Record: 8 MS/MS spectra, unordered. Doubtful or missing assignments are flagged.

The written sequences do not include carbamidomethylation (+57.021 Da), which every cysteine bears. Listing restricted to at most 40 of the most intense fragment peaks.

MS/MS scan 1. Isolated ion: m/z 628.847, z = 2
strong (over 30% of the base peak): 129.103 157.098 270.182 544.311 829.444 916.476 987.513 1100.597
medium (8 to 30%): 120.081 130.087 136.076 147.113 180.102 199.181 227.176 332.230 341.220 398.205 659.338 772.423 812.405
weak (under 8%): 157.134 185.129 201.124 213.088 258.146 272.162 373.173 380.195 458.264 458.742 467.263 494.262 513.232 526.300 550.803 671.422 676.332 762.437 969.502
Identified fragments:
  147.113 y1 +K
  332.230 y3 +GK
  544.311 y5 +PD
  659.338 y6 +D
  772.423 y7 +I
  829.444 y8 +G
  916.476 y9 +S
  458.742 y9 2+
  987.513 y10 +A
  494.262 y10 2+
  1100.597 y11 +L
  550.803 y11 2+
  129.103 y1-H2O
  130.087 y1-NH3
  526.300 y5-H2O
  969.502 y10-H2O
  157.134 internal LA-CO
  185.129 internal LA
  213.088 internal DP
  258.146 internal SGI
  272.162 internal LAS
  373.173 internal SGID
  398.205 internal PDGK
Sequence: [+42.0106]-ILASGIDPDGKK at M+1 (confidence 90%)

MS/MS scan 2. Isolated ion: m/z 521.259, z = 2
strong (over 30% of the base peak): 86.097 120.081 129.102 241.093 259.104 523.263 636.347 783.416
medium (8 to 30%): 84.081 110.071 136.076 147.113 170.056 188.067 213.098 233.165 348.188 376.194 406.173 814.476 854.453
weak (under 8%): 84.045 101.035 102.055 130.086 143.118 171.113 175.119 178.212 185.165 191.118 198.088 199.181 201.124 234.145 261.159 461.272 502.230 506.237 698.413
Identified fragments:
  175.119 y1 +R
  376.194 y3 +NS
  523.263 y4 +F
  636.347 y5 +I
  783.416 y6 +F
  854.453 y7 +A
  506.237 y4-NH3
  233.165 internal FI-CO
  261.159 internal FI
  86.097 imm. L/I
  120.081 imm. F
Sequence: [+42.0106]-GSAFIFNSR at M+1 (confidence 90%)

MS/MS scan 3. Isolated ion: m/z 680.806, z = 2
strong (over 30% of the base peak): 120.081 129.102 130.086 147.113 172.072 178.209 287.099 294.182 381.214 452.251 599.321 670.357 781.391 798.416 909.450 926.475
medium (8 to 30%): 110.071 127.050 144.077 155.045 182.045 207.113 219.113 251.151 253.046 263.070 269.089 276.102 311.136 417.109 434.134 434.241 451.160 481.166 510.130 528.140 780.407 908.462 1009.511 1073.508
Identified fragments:
  147.113 y1 +K
  294.182 y2 +F
  381.214 y3 +S
  452.251 y4 +A
  599.321 y5 +F
  670.357 y6 +A
  798.416 y7 +Q
  926.475 y8 +Q
  1073.508 y9 +M[+15.9949]
  172.072 b2 +NG
  287.099 b3 +D
  434.134 b4 +M[+15.9949]
  129.102 y1-H2O
  130.086 y1-NH3
  434.241 y4-H2O
  780.407 y7-H2O
  781.391 y7-NH3
  908.462 y8-H2O
  909.450 y8-NH3
  1009.511 y9-CH4SO
  155.045 b2-NH3
  269.089 b3-H2O
  417.109 b4-NH3
  144.077 a2
  219.113 internal AF
  263.070 internal DM[+15.9949]
  276.102 internal M[+15.9949]Q
  120.081 imm. F
Sequence: NGDM[+15.9949]QQAFASFK at M+1 (confidence 99%)

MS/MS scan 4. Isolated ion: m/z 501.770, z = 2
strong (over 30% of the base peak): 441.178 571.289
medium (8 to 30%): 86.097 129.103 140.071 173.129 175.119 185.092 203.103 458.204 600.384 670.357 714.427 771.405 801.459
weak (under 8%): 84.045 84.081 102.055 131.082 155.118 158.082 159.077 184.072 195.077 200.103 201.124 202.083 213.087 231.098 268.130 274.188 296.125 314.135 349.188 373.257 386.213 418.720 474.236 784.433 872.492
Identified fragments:
  175.119 y1 +R
  274.188 y2 +V
  373.257 y3 +V
  600.384 y5 +VQ
  714.427 y6 +N
  801.459 y7 +S
  872.492 y8 +A
  784.433 y7-NH3
  102.055 a1
  84.045 imm. Q-NH3
Sequence: [+42.0106]-SASNVQVVR at M+1 (confidence 90%)

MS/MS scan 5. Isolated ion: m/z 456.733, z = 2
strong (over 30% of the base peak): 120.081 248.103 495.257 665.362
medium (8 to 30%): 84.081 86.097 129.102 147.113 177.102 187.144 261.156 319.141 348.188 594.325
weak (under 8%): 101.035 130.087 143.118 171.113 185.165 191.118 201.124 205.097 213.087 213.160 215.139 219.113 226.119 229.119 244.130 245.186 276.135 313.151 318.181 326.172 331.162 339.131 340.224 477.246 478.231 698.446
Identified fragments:
  147.113 y1 +K
  261.156 y2 +N
  348.188 y3 +S
  495.257 y4 +F
  594.325 y5 +V
  665.362 y6 +A
  129.102 y1-H2O
  130.087 y1-NH3
  244.130 y2-NH3
  331.162 y3-NH3
  477.246 y4-H2O
  478.231 y4-NH3
  219.113 a2
  143.118 internal AV-CO
  171.113 internal AV
  318.181 internal FAV
  84.081 imm. K-NH3
  120.081 imm. F
Sequence: [+42.0106]-GFAVFSNK at M+1 (confidence 90%)

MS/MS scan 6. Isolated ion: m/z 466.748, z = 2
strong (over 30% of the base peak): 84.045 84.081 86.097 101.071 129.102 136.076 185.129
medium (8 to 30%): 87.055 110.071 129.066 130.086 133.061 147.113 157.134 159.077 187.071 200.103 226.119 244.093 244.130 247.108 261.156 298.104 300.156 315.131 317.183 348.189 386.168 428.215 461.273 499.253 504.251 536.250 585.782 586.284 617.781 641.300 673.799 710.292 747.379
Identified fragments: none
Sequence: no peptide assigned

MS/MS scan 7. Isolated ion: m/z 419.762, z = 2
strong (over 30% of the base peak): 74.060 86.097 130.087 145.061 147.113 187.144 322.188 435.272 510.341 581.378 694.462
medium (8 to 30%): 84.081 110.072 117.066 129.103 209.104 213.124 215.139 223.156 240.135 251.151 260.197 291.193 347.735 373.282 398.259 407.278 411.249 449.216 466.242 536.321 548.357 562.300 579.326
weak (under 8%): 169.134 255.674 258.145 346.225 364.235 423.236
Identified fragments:
  147.113 y1 +K
  260.197 y2 +L
  373.282 y3 +L
  510.341 y4 +H
  255.674 y4 2+
  581.378 y5 +A
  291.193 y5 2+
  694.462 y6 +L
  347.735 y6 2+
  129.103 y1-H2O
  130.087 y1-NH3
  209.104 internal AH
  223.156 internal HL-CO
  251.151 internal HL
  322.188 internal LAH
  364.235 internal HLL
  435.272 internal LAHL
  74.060 imm. T
  84.081 imm. K-NH3
  86.097 imm. L/I
  110.072 imm. H
Sequence: [+42.0106]-TLAHLLK at M+1 (confidence 90%)

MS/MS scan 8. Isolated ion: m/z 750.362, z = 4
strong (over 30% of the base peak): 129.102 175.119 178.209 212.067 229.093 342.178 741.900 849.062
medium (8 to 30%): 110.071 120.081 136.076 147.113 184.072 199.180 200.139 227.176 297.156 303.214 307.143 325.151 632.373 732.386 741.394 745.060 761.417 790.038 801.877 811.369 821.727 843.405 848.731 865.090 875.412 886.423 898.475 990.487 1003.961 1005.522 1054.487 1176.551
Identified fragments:
  175.119 y1 +R
  303.214 y2 +K
  632.373 y5 +LSE
  761.417 y6 +E
  898.475 y7 +H
  801.877 y13 2+
  875.412 y14 2+ +F
  1003.961 y16 2+ +EQ
  1054.487 y17 2+ +T
  848.731 y21 3+
  886.423 y22 3+ +L
  229.093 b2 +NN
  342.178 b3 +I
  843.405 y14-CH4SO 2+
  212.067 b2-NH3
  325.151 b3-NH3
  199.180 internal IL-CO
  227.176 internal IL
  110.071 imm. H
  120.081 imm. F
  849.062 y21 3+ M+1
Sequence: NNILIEGHTEQFGLEEEM[+15.9949]HELSEKR (confidence 99%)

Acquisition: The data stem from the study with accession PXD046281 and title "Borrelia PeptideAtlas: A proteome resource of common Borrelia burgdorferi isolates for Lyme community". Sample origin: Borreliella burgdorferi.